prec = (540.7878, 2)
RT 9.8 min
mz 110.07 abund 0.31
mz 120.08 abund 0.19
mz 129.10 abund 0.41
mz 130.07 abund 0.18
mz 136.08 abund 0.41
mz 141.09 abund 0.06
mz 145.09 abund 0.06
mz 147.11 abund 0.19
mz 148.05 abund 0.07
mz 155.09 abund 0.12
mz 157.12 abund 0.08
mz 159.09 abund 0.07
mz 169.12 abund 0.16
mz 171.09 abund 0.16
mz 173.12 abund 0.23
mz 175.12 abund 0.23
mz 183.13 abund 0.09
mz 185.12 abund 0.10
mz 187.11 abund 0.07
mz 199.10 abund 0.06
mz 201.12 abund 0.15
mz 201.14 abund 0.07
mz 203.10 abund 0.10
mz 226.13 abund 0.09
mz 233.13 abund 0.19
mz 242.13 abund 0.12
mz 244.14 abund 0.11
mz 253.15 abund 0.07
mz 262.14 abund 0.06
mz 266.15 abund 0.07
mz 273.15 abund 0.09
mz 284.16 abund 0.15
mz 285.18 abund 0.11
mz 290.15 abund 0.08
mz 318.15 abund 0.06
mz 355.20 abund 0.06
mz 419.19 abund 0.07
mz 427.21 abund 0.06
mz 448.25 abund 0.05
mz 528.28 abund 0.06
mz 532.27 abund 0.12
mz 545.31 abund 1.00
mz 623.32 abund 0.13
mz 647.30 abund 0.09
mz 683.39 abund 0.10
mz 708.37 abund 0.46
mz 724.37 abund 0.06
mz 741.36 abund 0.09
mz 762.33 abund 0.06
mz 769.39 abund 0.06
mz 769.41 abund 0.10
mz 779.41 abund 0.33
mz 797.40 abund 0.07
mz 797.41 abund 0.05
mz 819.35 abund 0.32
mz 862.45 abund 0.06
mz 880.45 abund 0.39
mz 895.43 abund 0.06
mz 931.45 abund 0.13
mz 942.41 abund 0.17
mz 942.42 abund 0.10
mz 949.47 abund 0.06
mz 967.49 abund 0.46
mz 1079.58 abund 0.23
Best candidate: ISTAYPSVSR (secure, 99%)
Formula: C47H77N13O16; Calculated mass: 1079.5611 Da; Order not shown by the fragments: S7-S9
Assigned peaks:
mz,ion
136.08,immonium Y
175.12,y1+
187.11,internal SV
201.12,b2+
244.14,y2-H2O+
273.15,y5++
284.16,b3-H2O+
355.20,b4-H2O+
448.25,y4+
528.28,y5-NH3+
532.27,parent-NH3++
545.31,y5+
708.37,y6+
779.41,y7+
862.45,y8-H2O+
880.45,y8+
967.49,y9+
Probably mixed in: M(ox)LGDDIEDR, charge 2, m/z 540.24; its peaks: y2+ 290.15, b3+ 318.15, y3+ 419.19, y5+ 647.30, y7+ 819.35

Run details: Digestion was done with trypsin.